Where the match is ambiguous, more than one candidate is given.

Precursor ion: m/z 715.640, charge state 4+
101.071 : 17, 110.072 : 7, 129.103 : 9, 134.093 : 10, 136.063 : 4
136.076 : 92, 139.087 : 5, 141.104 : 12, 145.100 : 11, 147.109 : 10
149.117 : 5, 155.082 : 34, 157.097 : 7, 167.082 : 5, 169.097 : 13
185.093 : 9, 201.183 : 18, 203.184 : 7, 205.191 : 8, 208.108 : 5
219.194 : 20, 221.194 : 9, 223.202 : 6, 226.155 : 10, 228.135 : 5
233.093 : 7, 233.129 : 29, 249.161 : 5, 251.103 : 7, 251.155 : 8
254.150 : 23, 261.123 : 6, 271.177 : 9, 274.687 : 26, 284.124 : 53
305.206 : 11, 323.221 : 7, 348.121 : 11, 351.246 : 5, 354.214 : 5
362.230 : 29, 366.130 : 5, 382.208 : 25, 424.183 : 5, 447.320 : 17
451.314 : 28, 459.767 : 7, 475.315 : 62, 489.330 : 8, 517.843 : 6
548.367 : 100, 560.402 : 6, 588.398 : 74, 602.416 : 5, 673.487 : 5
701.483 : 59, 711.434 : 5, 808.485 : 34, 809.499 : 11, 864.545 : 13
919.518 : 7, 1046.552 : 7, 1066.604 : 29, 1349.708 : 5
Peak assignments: y1 = 451.314; y2 = 548.367; y2^2 = 274.687; y3 = 711.434; y4 = 808.485; b1 = 362.230; b2 = 475.315; b3 = 588.398; b4 = 701.483; b5 = 864.545; b7 = 1066.604; b10 = 1349.708; y5-NH3 = 919.518; a2 = 447.320; a3 = 560.402; a4 = 673.487; GV-CO internal = 129.103; PG internal = 155.082; GV internal = 157.097; PA internal = 169.097; VQ internal = 228.135; YS-H2O internal = 233.093; PY-CO internal = 233.129; YS internal = 251.103; PGV internal = 254.150; PY internal = 261.123; DPA internal = 284.124; YSD internal = 366.130; PGVQ internal = 382.208; immonium Q = 101.071; immonium Y = 136.076
Ranking:
1) [iTRAQ8plex]-GIILYSDPADYSAPGVQPYPK[iTRAQ8plex], high, 99%
PTMs: an iTRAQ 8-plex tag on the N-terminus and an iTRAQ 8-plex tag on K21; Calculated monoisotopic mass: 2858.5316 Da; Bonds covered: 11 of 20; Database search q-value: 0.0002; Observed mass: 2858.531 Da

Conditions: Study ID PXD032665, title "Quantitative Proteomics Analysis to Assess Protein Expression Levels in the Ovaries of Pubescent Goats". Organism of origin: Capra hircus. The sample: strain: Anhui white goat; material: ovary; itraq mix: prepubertal and pubertal ovaries. Protease for the digest: trypsin. Instrument for these spectra: Q Exactive HF.